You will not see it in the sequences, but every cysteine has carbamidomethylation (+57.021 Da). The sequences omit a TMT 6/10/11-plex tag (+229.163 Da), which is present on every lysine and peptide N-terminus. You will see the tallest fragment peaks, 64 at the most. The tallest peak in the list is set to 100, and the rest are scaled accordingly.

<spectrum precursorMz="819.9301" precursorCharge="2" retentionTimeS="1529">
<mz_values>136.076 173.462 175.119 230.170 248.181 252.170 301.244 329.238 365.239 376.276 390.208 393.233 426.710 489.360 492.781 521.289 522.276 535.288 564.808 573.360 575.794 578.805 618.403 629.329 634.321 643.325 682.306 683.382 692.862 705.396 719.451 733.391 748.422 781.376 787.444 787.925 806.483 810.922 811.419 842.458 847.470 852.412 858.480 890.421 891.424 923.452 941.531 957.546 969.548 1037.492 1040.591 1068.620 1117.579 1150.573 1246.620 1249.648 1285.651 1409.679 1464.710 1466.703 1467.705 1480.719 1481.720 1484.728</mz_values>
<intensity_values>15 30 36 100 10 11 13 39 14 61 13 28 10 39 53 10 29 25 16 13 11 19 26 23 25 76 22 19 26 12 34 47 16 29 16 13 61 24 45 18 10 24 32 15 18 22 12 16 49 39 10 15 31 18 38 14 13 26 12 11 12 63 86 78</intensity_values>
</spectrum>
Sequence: YECVAANLVGSAR, almost certain, 99%
Mods: only the fixed ones
Molecular formula: C67[13C]4H116N19[15N]O22S
Calculated monoisotopic mass: 1637.8398 Da
Error: +3.5 ppm
Matched intensity: 34%
Bonds covered: 10 of 12
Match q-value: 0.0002
Source protein: Matrix-remodeling-associated protein 5 (MXRA5, Q9NR99)
Protein's organism: Homo sapiens
Neutral mass: 1637.846 Da
Peak assignments: 175.119: y1+; 390.208: y4+; 787.444: y8+; 858.480: y9+; 957.546: y10+; 1117.579: y11+; 1246.620: y12+; 393.233: b1+; 522.276: b2+; 682.306: b3+; 781.376: b4+; 852.412: b5+; 923.452: b6+; 1037.492: b7+; 1150.573: b8+; 1249.648: b9+; 365.239: a1+; 810.922: parent-H2O++; 811.419: parent-NH3++; 136.076: immonium Y; 230.170: cleaved tag

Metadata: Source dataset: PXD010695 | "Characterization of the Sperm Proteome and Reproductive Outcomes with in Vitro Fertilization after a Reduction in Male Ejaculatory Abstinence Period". Sample origin: Homo sapiens. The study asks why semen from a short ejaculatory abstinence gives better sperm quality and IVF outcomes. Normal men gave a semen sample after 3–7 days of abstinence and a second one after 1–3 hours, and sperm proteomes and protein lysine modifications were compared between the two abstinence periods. Conditions of this sample: material: sperm from semen; clinical group: normal. The protease used was trypsin. The spectra come from Orbitrap Fusion, and fragmentation was by HCD.